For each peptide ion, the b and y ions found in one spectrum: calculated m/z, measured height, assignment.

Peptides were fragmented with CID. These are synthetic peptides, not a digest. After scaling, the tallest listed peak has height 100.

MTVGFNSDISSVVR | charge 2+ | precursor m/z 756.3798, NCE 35
233.095 2 b2
274.187 8 y2
332.164 3 b3
373.256 10 y3
388.219 1 y7^2
389.185 8 b4
460.288 28 y4
488.757 2 y9^2
536.254 12 b5
547.320 59 y5
562.291 2 y10^2
590.801 4 y11^2
640.336 100 y12^2
650.297 12 b6
660.404 23 y6
690.859 17 y13^2
737.329 5 b7
775.431 28 y7
852.356 10 b8
862.463 54 y8
965.440 12 b9
976.506 99 y9
1052.472 4 b10
1123.574 30 y10
1139.504 3 b11
1180.596 91 y11
1238.572 3 b12
1279.664 16 y12
1337.641 7 b13
1380.712 2 y13

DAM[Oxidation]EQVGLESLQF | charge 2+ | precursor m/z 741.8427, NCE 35
294.145 15 y2
334.107 5 b3
407.229 4 y3
463.149 14 b4
494.261 27 y4
591.208 26 b5
623.304 61 y5
690.276 100 b6
736.388 1 y6
747.298 3 b7
793.409 87 y7
860.382 73 b8
892.477 38 y8
989.424 61 b9
1020.536 14 y9
1076.456 10 b10
1149.579 4 y10
1189.541 19 b11
1296.614 1 y11
1317.599 10 b12

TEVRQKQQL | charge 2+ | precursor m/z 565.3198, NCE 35
231.098 14 b2
260.160 9 y2
322.690 1 y5^2
330.166 2 b3
388.219 5 y3
400.741 3 y6^2
435.743 11 b7^2
450.275 100 y7^2
486.267 15 b4
499.773 40 b8^2
514.796 7 y8^2
516.314 6 y4
614.326 9 b5
644.373 5 y5
742.421 54 b6
800.474 11 y6
870.479 42 b7
899.542 8 y7
998.538 1 b8
1028.585 1 y8

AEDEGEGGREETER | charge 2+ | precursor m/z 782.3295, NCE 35
316.114 3 b3
405.209 29 y3
445.157 8 b4
451.186 3 b9^2
467.223 19 y8^2
515.707 2 b10^2
534.252 9 y4
560.255 63 y10^2
580.229 3 b11^2
624.776 100 y11^2
631.221 7 b6
663.294 12 y5
682.290 32 y12^2
688.242 2 b7
695.274 9 b13^2
746.811 3 y13^2
876.417 4 y7
1030.407 8 b10
1159.450 8 b11
1248.545 6 y11
1389.540 50 b13

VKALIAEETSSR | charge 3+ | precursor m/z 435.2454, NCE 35
175.095 8 y3^2
175.119 8 y1
225.619 13 y4^2
228.171 19 b2
262.151 29 y2
263.192 11 b5^2
290.140 11 y5^2
298.710 7 b6^2
299.208 6 b3
349.183 100 y3
354.662 17 y6^2
363.231 44 b7^2
390.180 48 y7^2
412.292 18 b4
427.753 50 b8^2
446.722 19 y8^2
450.231 78 y4
478.277 55 b9^2
503.264 3 y9^2
521.793 26 b10^2
525.376 42 b5
538.783 11 y10^2
579.273 61 y5
596.413 34 b6
602.830 7 y11^2
708.316 12 y6
725.456 22 b7
779.353 4 y7
854.498 9 b8
892.437 1 y8
955.546 1 b9